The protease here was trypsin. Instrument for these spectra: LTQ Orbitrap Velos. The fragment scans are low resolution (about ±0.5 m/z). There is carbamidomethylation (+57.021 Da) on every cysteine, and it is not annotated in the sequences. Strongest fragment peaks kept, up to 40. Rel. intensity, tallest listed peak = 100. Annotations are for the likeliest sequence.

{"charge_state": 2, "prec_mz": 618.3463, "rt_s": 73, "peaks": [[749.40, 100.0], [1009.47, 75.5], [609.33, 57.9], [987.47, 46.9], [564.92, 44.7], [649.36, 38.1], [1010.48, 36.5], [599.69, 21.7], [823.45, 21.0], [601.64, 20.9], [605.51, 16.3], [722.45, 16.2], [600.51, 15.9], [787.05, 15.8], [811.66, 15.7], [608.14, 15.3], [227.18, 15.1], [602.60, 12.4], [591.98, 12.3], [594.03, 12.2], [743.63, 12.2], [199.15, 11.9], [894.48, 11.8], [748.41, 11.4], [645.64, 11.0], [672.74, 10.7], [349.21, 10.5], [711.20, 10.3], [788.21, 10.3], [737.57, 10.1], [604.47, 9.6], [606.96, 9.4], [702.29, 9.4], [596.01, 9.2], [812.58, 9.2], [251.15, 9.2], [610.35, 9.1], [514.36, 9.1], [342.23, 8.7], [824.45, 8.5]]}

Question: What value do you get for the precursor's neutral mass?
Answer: 1234.678 Da [(m/z − 1.00728) × 2].

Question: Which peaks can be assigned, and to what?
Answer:
1009.47  y(9)
1010.48  y(9)+i
823.45  y(7)
722.45  y(6)
227.18  b(2)
199.15  a(2)
894.48  y(8)
349.21  y(3)
514.36  b(5)
342.23  b(3)
824.45  y(7)+i

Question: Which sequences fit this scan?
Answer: ILDATIFLSDK (near certain, 99%)

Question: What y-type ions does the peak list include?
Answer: y3, y6, y7, y8 and y9.

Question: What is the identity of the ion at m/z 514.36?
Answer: Identity of m/z 514.36: b(5) - the first 5 residues (ILDAT), charge 1+.

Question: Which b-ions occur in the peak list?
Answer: b2, b3 and b5.

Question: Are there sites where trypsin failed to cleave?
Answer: None were missed.